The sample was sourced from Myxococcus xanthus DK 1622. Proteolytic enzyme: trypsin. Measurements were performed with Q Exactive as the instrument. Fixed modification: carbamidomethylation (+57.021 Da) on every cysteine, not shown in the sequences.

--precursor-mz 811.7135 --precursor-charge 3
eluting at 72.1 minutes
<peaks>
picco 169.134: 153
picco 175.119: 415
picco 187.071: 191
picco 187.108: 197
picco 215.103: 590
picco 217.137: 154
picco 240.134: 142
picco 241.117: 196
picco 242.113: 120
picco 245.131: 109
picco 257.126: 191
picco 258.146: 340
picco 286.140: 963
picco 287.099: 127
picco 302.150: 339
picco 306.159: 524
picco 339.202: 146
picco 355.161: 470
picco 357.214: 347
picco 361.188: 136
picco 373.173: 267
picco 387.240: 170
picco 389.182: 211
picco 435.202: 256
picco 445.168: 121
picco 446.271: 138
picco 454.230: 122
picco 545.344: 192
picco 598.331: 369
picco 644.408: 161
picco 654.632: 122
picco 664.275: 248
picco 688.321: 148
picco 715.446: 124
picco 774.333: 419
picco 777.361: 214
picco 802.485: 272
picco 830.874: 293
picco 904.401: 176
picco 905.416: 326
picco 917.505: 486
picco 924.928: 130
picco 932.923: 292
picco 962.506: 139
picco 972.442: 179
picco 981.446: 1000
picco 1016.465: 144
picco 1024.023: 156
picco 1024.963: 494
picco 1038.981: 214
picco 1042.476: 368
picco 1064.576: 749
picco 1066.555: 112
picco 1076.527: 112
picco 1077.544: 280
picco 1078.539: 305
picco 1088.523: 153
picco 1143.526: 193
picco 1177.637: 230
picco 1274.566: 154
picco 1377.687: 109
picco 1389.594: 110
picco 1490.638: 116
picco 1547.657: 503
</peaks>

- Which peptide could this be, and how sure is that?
  VN[Deamidated]AVSPGFIGTDMTHQINDEMR (98%)

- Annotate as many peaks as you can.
  981.446 y17²⁺, 286.140 b3, 215.103 b2, 306.159 y2, 1547.657 y13, 1024.963 y18²⁺, 774.333 y13²⁺, 175.119 y1, 1042.476 y8, 258.146 a3, 302.150 internal PGF, 905.416 y7, 830.874 y14²⁺, 932.923 y16²⁺, 373.173 internal N[Deamidated]AVS, 435.202 y3, 664.275 y5, 777.361 y6, 389.182 y6²⁺, 187.108 a2, 1143.526 y9, 187.071 internal N[Deamidated]A, 972.442 y17-H2O²⁺, 1274.566 y10, 454.230 b5-H2O, 242.113 internal SPG, 1490.638 y12, 1389.594 y11